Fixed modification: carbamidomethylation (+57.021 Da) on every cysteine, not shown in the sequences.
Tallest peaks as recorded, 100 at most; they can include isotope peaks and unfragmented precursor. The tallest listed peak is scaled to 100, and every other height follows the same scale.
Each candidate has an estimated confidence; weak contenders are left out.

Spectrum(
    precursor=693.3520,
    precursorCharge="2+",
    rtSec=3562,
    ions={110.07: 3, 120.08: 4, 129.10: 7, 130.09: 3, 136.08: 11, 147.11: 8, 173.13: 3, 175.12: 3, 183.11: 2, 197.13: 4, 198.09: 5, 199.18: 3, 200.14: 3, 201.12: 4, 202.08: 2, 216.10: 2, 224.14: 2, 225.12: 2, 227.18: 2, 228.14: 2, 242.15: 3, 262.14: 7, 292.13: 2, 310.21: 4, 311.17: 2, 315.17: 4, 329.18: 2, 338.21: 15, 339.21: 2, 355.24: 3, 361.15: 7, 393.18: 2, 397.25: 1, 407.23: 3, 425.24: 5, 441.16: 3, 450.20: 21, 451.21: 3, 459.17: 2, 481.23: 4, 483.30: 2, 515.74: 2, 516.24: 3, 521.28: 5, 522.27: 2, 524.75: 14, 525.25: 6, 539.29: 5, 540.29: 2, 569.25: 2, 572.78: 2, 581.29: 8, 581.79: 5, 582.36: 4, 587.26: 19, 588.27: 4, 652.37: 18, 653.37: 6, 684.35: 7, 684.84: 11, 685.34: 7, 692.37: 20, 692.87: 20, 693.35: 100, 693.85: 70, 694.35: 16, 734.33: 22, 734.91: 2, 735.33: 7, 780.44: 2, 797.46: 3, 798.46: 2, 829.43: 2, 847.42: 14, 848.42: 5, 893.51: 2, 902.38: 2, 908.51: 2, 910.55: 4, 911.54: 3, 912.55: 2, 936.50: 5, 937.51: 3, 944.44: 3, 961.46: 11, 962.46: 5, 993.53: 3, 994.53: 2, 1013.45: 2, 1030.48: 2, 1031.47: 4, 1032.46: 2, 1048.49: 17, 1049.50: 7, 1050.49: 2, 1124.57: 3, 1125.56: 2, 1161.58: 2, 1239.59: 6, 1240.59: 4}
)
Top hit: [Gln->pyro-Glu]-QLLSNLFHGMDK
Certainty: almost certain, 99%
Precursor error: +6.1 ppm
Backbone bonds with an ion: 10 of 11
Organism: Homo sapiens
Observed mass: 1384.689 Da
Stretches of unproven order: Q1-L2
Annotation: 110.07 immonium H, 120.08 immonium F, 129.10 y1-H2O, 130.09 y1-NH3, 147.11 y1, 173.13 int(LS-CO), 183.11 int(LS-H2O), 197.13 a2, 199.18 int(LL-CO), 200.14 int(NL-CO), 201.12 int(LS), 202.08 int(SN), 225.12 b2, 227.18 int(LL), 228.14 int(NL), 262.14 y2, 310.21 a3, 315.17 int(LSN), 338.21 b3, 339.21 b3 isotope, 393.18 y3, 397.25 a4, 407.23 b4-H2O, 425.24 b4, 441.16 int(HGMD), 450.20 y4, 451.21 y4 isotope, 481.23 y8++, 515.74 y9-H2O++, 516.24 y9-NH3++, 521.28 b5-H2O, 524.75 y9++, 525.25 y9++ isotope, 539.29 b5, 540.29 b5 isotope, 569.25 y5-H2O, 572.78 y10-NH3++, 581.29 y10++, 581.79 y10++ isotope, 587.26 y5, 588.27 y5 isotope, 652.37 b6, 653.37 b6 isotope, 684.35 precursor-H2O++, 684.84 precursor-NH3++, 685.34 precursor-NH3++ isotope, 693.35 precursor++, 693.85 precursor++ isotope, 694.35 precursor++ 2nd isotope, 734.33 y6, 735.33 y6 isotope, 847.42 y7, 848.42 y7 isotope, 908.51 a8, 936.50 b8, 937.51 b8 isotope, 944.44 y8-NH3, 961.46 y8, 962.46 y8 isotope, 993.53 b9, 994.53 b9 isotope, 1030.48 y9-H2O, 1031.47 y9-NH3, 1048.49 y9, 1049.50 y9 isotope, 1050.49 y9 2nd isotope, 1124.57 b10, 1125.56 b10 isotope, 1161.58 y10, 1239.59 b11, 1240.59 b11 isotope

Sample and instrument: This sample is of Homo sapiens origin. Fragment ions were generated by HCD.